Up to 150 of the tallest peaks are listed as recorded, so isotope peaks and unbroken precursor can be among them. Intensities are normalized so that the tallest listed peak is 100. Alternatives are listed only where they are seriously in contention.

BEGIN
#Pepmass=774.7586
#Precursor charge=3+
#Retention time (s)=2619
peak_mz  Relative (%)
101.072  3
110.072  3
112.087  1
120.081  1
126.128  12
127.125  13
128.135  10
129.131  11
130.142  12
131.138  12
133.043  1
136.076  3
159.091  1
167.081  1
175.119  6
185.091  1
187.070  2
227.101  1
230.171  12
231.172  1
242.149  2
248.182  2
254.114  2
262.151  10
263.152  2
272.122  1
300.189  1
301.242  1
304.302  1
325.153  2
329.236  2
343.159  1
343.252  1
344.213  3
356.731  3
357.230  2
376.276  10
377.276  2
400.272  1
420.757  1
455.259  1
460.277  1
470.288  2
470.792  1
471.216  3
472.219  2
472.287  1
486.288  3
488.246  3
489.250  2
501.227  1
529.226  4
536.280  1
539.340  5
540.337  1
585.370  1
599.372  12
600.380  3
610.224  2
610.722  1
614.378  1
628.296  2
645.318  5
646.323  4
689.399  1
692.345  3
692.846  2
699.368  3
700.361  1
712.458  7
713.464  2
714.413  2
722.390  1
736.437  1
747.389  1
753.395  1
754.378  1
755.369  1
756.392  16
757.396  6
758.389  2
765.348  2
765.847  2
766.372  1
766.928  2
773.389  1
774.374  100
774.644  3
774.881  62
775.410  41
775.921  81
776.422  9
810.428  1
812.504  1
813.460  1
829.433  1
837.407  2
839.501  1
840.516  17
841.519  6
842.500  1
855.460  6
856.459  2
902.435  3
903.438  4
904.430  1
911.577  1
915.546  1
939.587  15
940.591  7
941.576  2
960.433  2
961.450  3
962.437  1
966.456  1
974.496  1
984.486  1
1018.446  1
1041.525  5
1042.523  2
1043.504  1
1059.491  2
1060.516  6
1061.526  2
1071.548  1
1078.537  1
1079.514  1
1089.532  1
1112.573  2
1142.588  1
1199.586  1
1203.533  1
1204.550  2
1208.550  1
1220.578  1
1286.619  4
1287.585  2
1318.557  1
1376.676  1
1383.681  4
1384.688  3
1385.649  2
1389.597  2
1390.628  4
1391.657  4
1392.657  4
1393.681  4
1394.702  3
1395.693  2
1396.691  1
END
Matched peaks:
mz,ion
376.276,y1
539.340,y2
699.368,y3
756.392,y4
855.460,y5
1041.525,y7
1112.573,y8
1199.586,y9
1286.619,y10
1383.681,y11
692.345,y11²⁺
486.288,b3
599.372,b4
712.458,b5
840.516,b6
939.587,b7
167.081,PS-H2O internal
185.091,PS internal
187.070,GE internal
242.149,IQ internal
343.159,PSSA internal
529.226,PSSAGE internal
101.072,immonium Q
133.043,immonium C(cam)
136.076,immonium Y
230.171,tag ion
126.128,tag reporter
127.125,tag reporter
128.135,tag reporter
129.131,tag reporter
130.142,tag reporter
131.138,tag reporter
231.172,tag ion+i
377.276,y1+i
600.380,b4+i
692.846,y11²⁺+i
713.464,b5+i
757.396,y4+i
841.519,b6+i
856.459,y5+i
940.591,b7+i
1042.523,y7+i
1384.688,y11+i
Peptide call: [+229.1629]-QGALIQVPSSAGEVGC[+57.0215]YK[+229.1629], 99%
Formula: C96[13C]8H170N24[15N]2O31S
Calculated monoisotopic mass: 2321.2455 Da
Intensity explained: 34%
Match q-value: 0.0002
Residues whose order the peaks leave open: Q1-A3, G12-E13

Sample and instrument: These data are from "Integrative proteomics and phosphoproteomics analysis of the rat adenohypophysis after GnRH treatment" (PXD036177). The sample was taken from Rattus norvegicus. Digestion: trypsin. The mass spectrometer used was Q Exactive HF, with HCD as the fragmentation method.